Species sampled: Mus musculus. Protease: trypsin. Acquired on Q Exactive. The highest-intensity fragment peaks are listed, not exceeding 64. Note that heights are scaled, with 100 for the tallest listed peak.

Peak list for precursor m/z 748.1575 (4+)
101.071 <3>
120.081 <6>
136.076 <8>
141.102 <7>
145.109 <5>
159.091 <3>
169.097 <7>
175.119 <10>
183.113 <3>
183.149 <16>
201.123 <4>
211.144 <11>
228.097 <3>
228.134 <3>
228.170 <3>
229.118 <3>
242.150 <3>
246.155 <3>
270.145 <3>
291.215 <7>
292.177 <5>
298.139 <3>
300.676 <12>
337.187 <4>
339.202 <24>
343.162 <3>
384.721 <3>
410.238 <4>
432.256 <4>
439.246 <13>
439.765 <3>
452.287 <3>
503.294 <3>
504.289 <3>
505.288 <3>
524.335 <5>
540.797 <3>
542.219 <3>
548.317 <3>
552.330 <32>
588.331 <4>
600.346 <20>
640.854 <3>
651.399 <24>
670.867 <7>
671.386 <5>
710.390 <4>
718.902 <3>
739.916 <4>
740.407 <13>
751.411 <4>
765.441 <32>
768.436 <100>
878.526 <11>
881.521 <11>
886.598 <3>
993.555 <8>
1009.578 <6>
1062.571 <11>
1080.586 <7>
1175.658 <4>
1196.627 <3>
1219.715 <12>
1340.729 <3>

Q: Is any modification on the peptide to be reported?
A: Modified: yes (an iTRAQ 4-plex tag on the N-terminus).

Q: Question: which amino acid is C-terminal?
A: Arginine, R.

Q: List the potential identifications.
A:
  [+144.1021]-FFIVNIDSLSSSSSAAPIQIPAPASVAR | 99%

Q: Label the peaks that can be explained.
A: 175.119 -> y1 +R; 246.155 -> y2 +A; 432.256 -> y4 +SV; 503.294 -> y5 +A; 600.346 -> y6 +P; 300.676 -> y6 2+; 671.386 -> y7 +A; 768.436 -> y8 +P; 384.721 -> y8 2+; 881.521 -> y9 +I; 1009.578 -> y10 +Q; 505.288 -> y10 2+; 1219.715 -> y12 +PI; 292.177 -> b1 +[+144.1021]-F; 439.246 -> b2 +F; 552.330 -> b3 +I; 651.399 -> b4 +V; 765.441 -> b5 +N; 878.526 -> b6 +I; 993.555 -> b7 +D; 1080.586 -> b8 +S; 751.411 -> y8-NH3; 1340.729 -> y27-H2O 2+; 1062.571 -> b8-H2O; 1175.658 -> b9-H2O; 524.335 -> a3; 141.102 -> internal AP-CO; 169.097 -> internal AP; 183.113 -> internal SL-H2O; 183.149 -> internal PI-CO; 201.123 -> internal SL; 211.144 -> internal PI; 228.134 -> internal NI; 229.118 -> internal ID; 242.150 -> internal IQ; 337.187 -> internal PAPA; 339.202 -> internal PIQ; 343.162 -> internal NID; 410.238 -> internal APIQ; 452.287 -> internal PIQI; 101.071 -> Imm-Q; 120.081 -> Imm-F; 145.109 -> whole tag

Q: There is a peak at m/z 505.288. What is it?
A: Peak at m/z 505.288, assigned y10 2+: the last 10 residues (QIPAPASVAR), charge 2+.

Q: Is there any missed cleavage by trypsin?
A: No.

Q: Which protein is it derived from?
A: Dipeptidyl peptidase 4 (Dpp4, P28843), residues 262 to 289.

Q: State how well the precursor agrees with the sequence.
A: Using the theoretical m/z of 748.1583, one obtains an error of -1.1 ppm.